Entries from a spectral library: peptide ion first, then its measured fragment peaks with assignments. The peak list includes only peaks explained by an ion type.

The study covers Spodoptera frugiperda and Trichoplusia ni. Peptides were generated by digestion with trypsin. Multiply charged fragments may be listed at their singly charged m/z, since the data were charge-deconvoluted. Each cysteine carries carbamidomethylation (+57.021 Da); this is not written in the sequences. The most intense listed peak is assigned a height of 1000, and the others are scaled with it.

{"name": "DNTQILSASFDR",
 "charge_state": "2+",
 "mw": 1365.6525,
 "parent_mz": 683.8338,
 "masses": [1137.591, 1036.542, 1019.518, 908.483, 890.468, 795.399, 777.382, 665.293, 595.283, 572.268, 555.243, 554.258, 524.247, 507.220, 459.182, 442.158, 441.173, 437.214, 420.188, 343.198, 331.124, 313.114, 290.146, 273.119, 242.150, 230.114, 230.077, 214.155, 213.051, 212.103, 212.067, 202.082, 175.119, 159.077, 158.092, 131.082, 120.081],
 "heights": [75, 172, 78, 592, 37, 1000, 87, 34, 209, 61, 36, 29, 171, 34, 78, 102, 145, 51, 41, 51, 191, 261, 44, 58, 37, 243, 400, 46, 77, 157, 80, 58, 510, 63, 43, 45, 166],
 "assignment": ["y10", "y9", "y9-NH3", "y8", "y8-H2O", "y7", "y7-H2O", "y6-NH3", "y5", "b5", "b5-NH3", "b5-H2O", "y4", "y4-NH3", "b4", "b4-NH3", "b4-H2O", "y3", "y3-NH3", "internal-TQI", "b3", "b3-H2O", "y2", "y2-NH3", "internal-QI", "internal-TQ", "b2", "internal-QI-CO", "b2-NH3", "internal-TQ-H2O", "b2-H2O", "a2", "y1", "internal-SA", "y1-NH3", "internal-SA-CO", "imm(F)"]}
P(correct): 0.99

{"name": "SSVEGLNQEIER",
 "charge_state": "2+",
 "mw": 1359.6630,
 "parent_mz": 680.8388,
 "masses": [1186.606, 1087.537, 1069.522, 958.494, 941.470, 901.472, 788.388, 771.362, 674.346, 657.321, 546.289, 528.276, 442.192, 417.245, 414.198, 372.150, 304.161, 274.140, 258.108, 256.129, 243.134, 243.109, 240.098, 229.118, 228.134, 215.139, 211.108, 201.123, 187.108, 187.071, 175.119, 175.071, 169.097, 159.113, 158.092, 157.061, 147.076],
 "heights": [88, 670, 198, 1000, 70, 183, 540, 110, 165, 57, 164, 35, 34, 161, 30, 38, 187, 91, 58, 562, 34, 48, 185, 243, 60, 33, 31, 165, 64, 55, 570, 236, 32, 111, 50, 82, 160],
 "assignment": ["y10", "y9", "y9-H2O", "y8", "y8-NH3", "y7", "y6", "y6-NH3", "y5", "y5-NH3", "y4", "y4-H2O", "b5-H2O", "y3", "internal-EGLN", "internal-NQE", "y2", "b3", "internal-QE", "b3-H2O", "internal-EI", "internal-NQ", "internal-QE-H2O", "internal-VE", "internal-LN", "internal-EI-CO", "internal-VE-H2O", "internal-VE-CO", "internal-SV", "internal-EG", "y1", "b2", "internal-SV-H2O", "internal-SV-CO", "y1-NH3", "b2-H2O", "a2"]}
P(correct): 0.99

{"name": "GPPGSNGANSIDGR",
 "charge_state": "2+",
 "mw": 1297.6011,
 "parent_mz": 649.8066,
 "masses": [1241.587, 1223.569, 1144.534, 1127.511, 1126.522, 1047.479, 1030.455, 990.459, 903.427, 886.402, 789.384, 732.362, 661.325, 644.303, 547.284, 460.253, 347.167, 309.155, 252.134, 242.113, 234.124, 232.140, 224.103, 215.114, 201.123, 175.119, 173.128, 158.092, 155.081, 127.087, 112.087],
 "heights": [145, 14, 1000, 101, 63, 214, 24, 89, 89, 17, 125, 39, 55, 13, 39, 18, 41, 24, 43, 16, 16, 409, 14, 18, 23, 71, 66, 21, 449, 885, 14],
 "assignment": ["y13", "y13-H2O", "y12", "y12-NH3", "y12-H2O", "y11", "y11-NH3", "y10", "y9", "y9-NH3", "y8", "y7", "y6", "y6-NH3", "y5", "y4", "y3", "b4", "b3", "internal-PGS", "b3-H2O", "y2", "internal-PGS-H2O", "y2-NH3", "internal-SI", "y1", "internal-SI-CO", "y1-NH3", "b2", "a2", "imm(R-NH3)"]}
P(correct): 0.99